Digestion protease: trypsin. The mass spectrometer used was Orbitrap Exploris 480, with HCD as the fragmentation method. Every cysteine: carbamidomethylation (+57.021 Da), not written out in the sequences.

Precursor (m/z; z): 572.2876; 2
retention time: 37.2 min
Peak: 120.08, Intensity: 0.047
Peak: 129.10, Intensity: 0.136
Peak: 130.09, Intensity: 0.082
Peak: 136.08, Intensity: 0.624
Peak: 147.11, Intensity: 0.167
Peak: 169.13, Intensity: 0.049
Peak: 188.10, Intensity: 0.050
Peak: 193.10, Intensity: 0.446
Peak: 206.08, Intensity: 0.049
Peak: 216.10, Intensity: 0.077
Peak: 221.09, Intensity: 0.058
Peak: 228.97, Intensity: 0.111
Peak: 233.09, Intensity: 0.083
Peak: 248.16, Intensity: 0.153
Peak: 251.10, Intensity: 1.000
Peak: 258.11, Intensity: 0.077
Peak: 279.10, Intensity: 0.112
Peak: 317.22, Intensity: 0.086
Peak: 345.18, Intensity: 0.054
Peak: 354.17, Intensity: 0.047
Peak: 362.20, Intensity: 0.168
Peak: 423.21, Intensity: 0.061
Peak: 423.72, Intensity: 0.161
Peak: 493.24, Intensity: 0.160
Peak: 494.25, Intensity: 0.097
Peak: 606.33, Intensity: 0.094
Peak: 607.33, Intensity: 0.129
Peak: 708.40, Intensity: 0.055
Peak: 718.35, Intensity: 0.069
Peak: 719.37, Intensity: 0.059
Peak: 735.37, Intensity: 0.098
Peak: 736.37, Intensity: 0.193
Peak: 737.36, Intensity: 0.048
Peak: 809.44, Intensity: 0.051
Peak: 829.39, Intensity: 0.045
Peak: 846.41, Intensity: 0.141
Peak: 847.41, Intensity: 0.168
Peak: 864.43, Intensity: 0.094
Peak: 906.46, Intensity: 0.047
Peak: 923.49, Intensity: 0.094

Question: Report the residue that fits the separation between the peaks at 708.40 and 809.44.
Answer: Observed difference: 101.04. Matching residue: threonine (T). Residue mass: 101.05.

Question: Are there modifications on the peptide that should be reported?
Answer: None to report.

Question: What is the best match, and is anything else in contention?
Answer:
  GYNTDYLAVK - secure, 99%

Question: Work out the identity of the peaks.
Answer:
| m/z | ion |
|---|---|
| 129.10 | y1-H2O |
| 130.09 | y1-NH3 |
| 136.08 | immonium Y |
| 147.11 | y1 |
| 193.10 | a2 |
| 221.09 | b2 |
| 317.22 | y3 |
| 708.40 | y6 |
| 809.44 | y7 |
| 906.46 | y8-NH3 |
| 923.49 | y8 |

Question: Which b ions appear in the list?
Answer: b2.

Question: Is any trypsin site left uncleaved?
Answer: No.

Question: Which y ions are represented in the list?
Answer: y1, y3, y6, y7 and y8.